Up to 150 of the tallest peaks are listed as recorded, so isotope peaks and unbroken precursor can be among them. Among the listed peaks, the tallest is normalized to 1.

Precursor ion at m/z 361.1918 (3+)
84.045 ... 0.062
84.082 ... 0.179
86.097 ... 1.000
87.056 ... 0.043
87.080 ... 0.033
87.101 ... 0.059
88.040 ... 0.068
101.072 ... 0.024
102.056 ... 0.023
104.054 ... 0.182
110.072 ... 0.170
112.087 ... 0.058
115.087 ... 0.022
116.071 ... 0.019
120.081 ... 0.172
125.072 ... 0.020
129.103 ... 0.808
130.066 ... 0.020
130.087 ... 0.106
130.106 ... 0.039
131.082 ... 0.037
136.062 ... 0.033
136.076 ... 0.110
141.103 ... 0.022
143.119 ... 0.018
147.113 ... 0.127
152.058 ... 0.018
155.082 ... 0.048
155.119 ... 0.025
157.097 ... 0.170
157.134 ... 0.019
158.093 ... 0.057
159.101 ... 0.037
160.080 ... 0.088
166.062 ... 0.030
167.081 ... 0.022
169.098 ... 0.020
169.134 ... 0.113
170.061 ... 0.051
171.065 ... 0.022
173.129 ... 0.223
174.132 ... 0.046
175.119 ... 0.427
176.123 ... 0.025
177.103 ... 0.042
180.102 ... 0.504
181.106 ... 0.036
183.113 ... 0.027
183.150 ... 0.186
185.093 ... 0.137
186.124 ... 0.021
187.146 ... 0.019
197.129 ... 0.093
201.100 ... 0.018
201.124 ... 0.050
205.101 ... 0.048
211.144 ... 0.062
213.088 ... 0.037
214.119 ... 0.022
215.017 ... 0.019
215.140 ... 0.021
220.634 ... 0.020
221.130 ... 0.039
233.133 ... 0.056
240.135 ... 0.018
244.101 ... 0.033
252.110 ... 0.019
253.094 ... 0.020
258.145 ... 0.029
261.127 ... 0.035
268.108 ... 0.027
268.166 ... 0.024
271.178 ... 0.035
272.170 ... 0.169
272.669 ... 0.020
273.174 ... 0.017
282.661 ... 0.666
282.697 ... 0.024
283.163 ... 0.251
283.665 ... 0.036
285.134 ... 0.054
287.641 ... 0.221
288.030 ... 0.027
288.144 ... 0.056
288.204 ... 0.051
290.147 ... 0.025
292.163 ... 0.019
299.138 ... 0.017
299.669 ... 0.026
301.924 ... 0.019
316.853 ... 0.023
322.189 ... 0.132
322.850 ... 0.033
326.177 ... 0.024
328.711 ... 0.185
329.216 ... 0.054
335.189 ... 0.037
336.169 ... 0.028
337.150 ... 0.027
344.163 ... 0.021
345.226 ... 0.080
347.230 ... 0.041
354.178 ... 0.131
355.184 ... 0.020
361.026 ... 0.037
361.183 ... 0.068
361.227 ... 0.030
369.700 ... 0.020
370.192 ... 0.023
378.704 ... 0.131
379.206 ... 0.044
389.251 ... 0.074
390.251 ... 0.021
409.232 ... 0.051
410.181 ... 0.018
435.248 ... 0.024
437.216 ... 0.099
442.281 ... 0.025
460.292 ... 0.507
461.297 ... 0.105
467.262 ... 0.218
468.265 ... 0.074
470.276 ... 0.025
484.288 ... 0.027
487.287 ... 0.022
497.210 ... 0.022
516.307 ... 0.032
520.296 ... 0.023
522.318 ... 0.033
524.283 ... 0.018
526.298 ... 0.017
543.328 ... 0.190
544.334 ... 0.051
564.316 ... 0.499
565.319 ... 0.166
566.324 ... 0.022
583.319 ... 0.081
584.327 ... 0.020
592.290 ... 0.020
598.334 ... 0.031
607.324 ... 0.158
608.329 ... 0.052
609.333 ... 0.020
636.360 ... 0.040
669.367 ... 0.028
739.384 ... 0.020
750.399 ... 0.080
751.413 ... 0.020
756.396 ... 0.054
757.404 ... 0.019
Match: DPLSANHSLK (probable, 85%)
Calculated monoisotopic mass: 1080.5564 Da
Mass error: -2.6 ppm
Bond coverage: 8 of 9
Species: Homo sapiens
Neutral mass: 1080.554 Da
Marked peaks: 84.082 (immonium K-NH3), 86.097 (immonium L/I), 87.056 (immonium N), 87.101 (immonium L/I isotope), 88.040 (a1+), 110.072 (immonium H), 129.103 (y1-H2O+), 130.087 (y1-NH3+), 130.106 (y1-H2O+ isotope), 147.113 (y1+), 185.093 (a2+), 213.088 (b2+), 299.669 (y5++), 322.850 (y9+++), 326.177 (b3+), 335.189 (y6++), 347.230 (y3+), 369.700 (y7-H2O++), 370.192 (y7-NH3++), 378.704 (y7++), 379.206 (y7++ isotope), 410.181 (internal SANH), 435.248 (y8++), 467.262 (y4-NH3+), 468.265 (y4-NH3+ isotope), 484.288 (y4+), 598.334 (y5+), 669.367 (y6+), 739.384 (y7-NH3+), 756.396 (y7+), 757.404 (y7+ isotope)

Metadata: The sample material stems from Homo sapiens. The sample was digested using trypsin. Fragmentation method: HCD.